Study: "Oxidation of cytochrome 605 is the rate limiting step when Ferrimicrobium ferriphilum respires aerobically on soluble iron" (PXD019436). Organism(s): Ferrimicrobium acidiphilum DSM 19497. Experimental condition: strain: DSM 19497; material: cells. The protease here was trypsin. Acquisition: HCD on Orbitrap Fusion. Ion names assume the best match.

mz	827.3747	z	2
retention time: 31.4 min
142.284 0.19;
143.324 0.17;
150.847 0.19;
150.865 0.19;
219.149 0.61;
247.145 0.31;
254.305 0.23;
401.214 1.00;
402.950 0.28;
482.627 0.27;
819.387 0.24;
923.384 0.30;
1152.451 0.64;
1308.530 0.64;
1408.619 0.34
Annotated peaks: 401.214 -> y3, 923.384 -> y7, 1152.451 -> y9, 1308.530 -> y11, 247.145 -> b2, 219.149 -> a2
Putative IDs: {"FVVGVNDDEYDPER": "high"}
Intensity explained: 62% | Bonds covered: 5 of 13 | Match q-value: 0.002 | Protein match: Glyceraldehyde-3-phosphate dehydrogenase 2 (gap2, A0A0D8FX59) | Location: 131-144 | Organism: Ferrimicrobium acidiphilum | Neutral mass: 1652.735 Da | Termini: one end was not made by the enzyme | Stretches of unproven order: F1-V2, G4-V5, N6-D7, D8-D11, P12-R14